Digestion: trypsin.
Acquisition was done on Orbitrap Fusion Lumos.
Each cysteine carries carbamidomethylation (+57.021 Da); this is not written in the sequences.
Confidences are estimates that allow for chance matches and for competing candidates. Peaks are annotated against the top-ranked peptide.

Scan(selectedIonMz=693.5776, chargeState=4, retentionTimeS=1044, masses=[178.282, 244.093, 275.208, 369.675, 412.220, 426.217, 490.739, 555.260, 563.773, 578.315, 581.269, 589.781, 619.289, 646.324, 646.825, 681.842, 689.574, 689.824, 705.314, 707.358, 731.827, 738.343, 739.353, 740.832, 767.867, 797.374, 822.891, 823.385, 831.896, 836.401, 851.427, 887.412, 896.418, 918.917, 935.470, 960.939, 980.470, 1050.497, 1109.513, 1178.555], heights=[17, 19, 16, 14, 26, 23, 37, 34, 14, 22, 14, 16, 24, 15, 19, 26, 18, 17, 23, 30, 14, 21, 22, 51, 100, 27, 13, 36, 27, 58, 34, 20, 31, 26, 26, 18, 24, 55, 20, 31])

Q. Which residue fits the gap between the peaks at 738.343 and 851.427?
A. Spacing 113.084 -> leucine or isoleucine (L/I), residue mass 113.084.

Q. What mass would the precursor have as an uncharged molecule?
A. Using (m/z − 1.00728) × 4, the mass is 2770.281 Da.

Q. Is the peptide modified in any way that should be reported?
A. None.

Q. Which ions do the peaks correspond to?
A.
| m/z | ion |
|---|---|
| 275.208 | y2 |
| 578.315 | y5 |
| 707.358 | y6 |
| 836.401 | y7 |
| 935.470 | y8 |
| 1050.497 | y9 |
| 1178.555 | y10 |
| 589.781 | y10++ |
| 646.324 | y11++ |
| 681.842 | y12++ |
| 739.353 | y13++ |
| 767.867 | y14++ |
| 831.896 | y15++ |
| 896.418 | y16++ |
| 960.939 | y17++ |
| 738.343 | b6 |
| 369.675 | b6++ |
| 851.427 | b7 |
| 426.217 | b7++ |
| 980.470 | b8 |
| 490.739 | b8++ |
| 1109.513 | b9 |
| 555.260 | b9++ |
| 619.289 | b10++ |
| 705.314 | b12++ |
| 740.832 | b13++ |
| 797.374 | b14++ |
| 918.917 | b16++ |
| 581.269 | y10-NH3++ |
| 822.891 | y15-H2O++ |
| 823.385 | y15-NH3++ |
| 887.412 | y16-H2O++ |
| 731.827 | b13-H2O++ |
| 244.093 | QD internal |
| 646.825 | y11++ M+1 |

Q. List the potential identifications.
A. VKEHDEIEEQGDALQDVEESSEKK
Probability: 0.99

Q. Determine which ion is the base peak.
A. Peak m/z 767.867 -> y14++: the last 14 residues (GDALQDVEESSEKK), charge 2+.

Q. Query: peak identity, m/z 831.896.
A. m/z: 831.896 | Ion: y15++ | Description: the last 15 residues (QGDALQDVEESSEKK), charge 2+

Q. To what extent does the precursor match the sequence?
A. Calculated m/z 693.5768 implies an error of +1.2 ppm.